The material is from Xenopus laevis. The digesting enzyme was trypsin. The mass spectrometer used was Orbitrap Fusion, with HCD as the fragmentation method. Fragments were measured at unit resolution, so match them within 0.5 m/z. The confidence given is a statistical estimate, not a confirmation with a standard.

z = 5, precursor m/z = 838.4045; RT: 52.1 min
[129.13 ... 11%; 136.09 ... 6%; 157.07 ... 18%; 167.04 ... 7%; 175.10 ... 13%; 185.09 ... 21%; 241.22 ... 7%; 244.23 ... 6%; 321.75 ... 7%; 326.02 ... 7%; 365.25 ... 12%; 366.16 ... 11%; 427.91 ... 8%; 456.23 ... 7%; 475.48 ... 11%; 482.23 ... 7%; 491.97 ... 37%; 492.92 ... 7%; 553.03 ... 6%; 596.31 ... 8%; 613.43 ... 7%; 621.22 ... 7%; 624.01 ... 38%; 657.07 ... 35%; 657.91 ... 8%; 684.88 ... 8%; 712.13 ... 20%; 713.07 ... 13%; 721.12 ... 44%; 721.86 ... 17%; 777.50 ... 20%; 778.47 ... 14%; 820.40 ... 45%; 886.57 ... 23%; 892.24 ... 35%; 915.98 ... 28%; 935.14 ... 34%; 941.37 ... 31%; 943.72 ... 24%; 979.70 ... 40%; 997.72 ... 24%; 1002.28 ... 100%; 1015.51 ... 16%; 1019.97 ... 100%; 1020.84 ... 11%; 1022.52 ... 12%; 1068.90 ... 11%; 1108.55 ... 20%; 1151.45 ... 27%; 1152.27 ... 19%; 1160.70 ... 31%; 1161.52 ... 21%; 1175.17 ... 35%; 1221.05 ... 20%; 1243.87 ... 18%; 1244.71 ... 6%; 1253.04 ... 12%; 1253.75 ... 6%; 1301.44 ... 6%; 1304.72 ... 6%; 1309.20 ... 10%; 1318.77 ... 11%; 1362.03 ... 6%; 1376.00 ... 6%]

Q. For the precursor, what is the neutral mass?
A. 4186.986 Da = 5 × (m/z − 1.00728).

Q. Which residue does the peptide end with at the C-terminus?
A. Arginine (R).

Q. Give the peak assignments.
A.
y1: 175.10
y5++: 321.75
y7++: 427.91
y8++: 491.97
y10++: 613.43
y11++: 657.07
y12++: 721.12
y13++: 777.50
y15++: 886.57
y23+++: 892.24
y26+++: 1022.52
y28+++: 1108.55
y30+++: 1175.17
b2: 185.09
b11: 1253.75
b12++: 684.88
b20++: 1160.70
b22++: 1253.04
b2-H2O: 167.04
b23-H2O++: 1309.20
a3: 244.23
a2 or y1-H2O: 157.07
y16++ or y24-H2O+++: 935.14
y29+++ or b20-H2O++: 1151.45
imm. Y: 136.09

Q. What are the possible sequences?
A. LASEQHAEEEEDFAEERYGVPSMIQSQDKPDRVLVR [99%]

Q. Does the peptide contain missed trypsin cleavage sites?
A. 2 altogether: after R17 and R32.

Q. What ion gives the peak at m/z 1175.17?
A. The peak at m/z 1175.17 is y30+++: the last 30 residues (AEEEEDFAEERYGVPSMIQSQDKPDRVLVR), charge 3+.